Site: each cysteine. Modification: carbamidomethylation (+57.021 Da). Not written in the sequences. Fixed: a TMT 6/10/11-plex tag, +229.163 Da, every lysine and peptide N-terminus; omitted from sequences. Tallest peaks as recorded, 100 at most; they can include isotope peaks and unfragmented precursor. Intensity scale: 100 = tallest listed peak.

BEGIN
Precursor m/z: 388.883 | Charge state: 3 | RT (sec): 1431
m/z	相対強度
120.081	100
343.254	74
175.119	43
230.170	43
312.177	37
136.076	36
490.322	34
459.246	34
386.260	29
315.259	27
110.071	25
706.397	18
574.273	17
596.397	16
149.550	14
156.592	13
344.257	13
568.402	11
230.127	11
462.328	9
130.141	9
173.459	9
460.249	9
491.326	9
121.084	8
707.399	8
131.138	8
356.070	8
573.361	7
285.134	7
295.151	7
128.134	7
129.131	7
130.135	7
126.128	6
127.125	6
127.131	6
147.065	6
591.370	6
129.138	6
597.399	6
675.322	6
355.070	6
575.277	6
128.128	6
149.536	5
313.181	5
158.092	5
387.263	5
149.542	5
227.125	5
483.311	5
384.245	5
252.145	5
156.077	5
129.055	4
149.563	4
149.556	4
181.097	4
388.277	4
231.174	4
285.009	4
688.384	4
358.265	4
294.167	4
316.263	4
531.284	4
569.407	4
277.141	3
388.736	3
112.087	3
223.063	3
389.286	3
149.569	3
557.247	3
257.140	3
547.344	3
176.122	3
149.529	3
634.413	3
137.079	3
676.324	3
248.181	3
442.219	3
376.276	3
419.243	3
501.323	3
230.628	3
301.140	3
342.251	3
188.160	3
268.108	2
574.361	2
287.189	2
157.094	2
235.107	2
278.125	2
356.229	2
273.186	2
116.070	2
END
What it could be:
1. LFTN[Deamidated]FHR - about even
2. IFTN[Deamidated]FHR - about even
The sequence fits with Ile and with Leu.
Explained peaks, taking the likeliest candidate: imm(F) = 120.081 | b1 = 343.254 | y1 = 175.119 | tag ion = 230.170 | y2 = 312.177 | b2 = 490.322 | y3 = 459.246 | a1 = 315.259 | imm(H) = 110.071 | b4 = 706.397 | y4 = 574.273 | y2²⁺ = 156.592 | b1+i = 344.257 | y3²⁺ = 230.127 | a2 = 462.328 | tag reporter = 130.141 | y3+i = 460.249 | b2+i = 491.326 | imm(F)+i = 121.084 | b4+i = 707.399 | tag reporter = 131.138 | b3-H2O = 573.361 | int(FH) = 285.134 | y2-NH3 = 295.151 | tag reporter = 128.134 | tag reporter = 129.131 | tag reporter = 130.135 | tag reporter = 126.128 | tag reporter = 127.125 | tag reporter = 127.131 | b3 = 591.370 | tag reporter = 129.138 | y5 = 675.322 | y4+i = 575.277 | tag reporter = 128.128 | y2+i = 313.181 | y1-NH3 = 158.092 | tag ion+i = 231.174 | b4-H2O = 688.384 | y2-H2O = 294.167 | a1+i = 316.263 | imm(R-NH3) = 112.087 | y4-NH3 = 557.247 | int(FH-CO) = 257.140 | y1+i = 176.122 | y5+i = 676.324 | y3-NH3 = 442.219 | y3²⁺+i = 230.628 | b3-H2O+i = 574.361 | y2²⁺+i = 157.094

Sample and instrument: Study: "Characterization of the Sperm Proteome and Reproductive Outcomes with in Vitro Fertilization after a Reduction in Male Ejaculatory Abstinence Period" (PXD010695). Species of origin: Homo sapiens. Sample details: material: sperm from semen; clinical group: normal. Enzyme: trypsin. MS2 spectra: HCD, acquired on Orbitrap Fusion.